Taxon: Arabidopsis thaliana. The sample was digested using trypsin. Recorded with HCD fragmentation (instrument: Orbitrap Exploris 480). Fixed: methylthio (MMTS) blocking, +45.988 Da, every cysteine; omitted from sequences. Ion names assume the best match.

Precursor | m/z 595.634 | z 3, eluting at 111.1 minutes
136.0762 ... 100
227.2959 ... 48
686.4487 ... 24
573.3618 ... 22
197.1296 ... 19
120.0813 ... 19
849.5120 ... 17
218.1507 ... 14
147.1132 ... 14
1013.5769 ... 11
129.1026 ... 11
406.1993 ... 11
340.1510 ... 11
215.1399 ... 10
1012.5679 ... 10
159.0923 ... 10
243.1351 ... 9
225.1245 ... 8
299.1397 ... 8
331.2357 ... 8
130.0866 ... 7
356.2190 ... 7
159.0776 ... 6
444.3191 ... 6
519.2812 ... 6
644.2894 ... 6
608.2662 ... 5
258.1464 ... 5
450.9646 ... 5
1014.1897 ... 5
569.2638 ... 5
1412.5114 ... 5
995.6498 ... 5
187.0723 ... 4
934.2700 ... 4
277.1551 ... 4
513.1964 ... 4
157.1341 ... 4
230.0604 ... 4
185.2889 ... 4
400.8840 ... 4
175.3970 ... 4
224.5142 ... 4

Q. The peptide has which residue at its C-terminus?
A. Residue: lysine (K).

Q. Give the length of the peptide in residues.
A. It contains 15 residues.

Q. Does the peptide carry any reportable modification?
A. No, nothing to report.

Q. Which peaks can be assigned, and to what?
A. y1 = 147.1132, y2 = 218.1507, y3 = 331.2357, y4 = 444.3191, y5 = 573.3618, y6 = 686.4487, y7 = 849.5120, y8 = 1012.5679, b2 = 243.1351, b6 = 644.2894, y1-H2O = 129.1026, y1-NH3 = 130.0866, b2-H2O = 225.1245, b3-H2O = 340.1510, a2 = 215.1399, internal DA-CO = 159.0776, internal DA = 187.0723, internal YI = 277.1551, internal IEL = 356.2190, internal YIE = 406.1993, internal YIEL = 519.2812, internal EYYI = 569.2638, Y immonium = 136.0762, y8 M+1 = 1013.5769

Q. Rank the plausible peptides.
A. ELDANTEYYIELLAK
Match probability: 0.99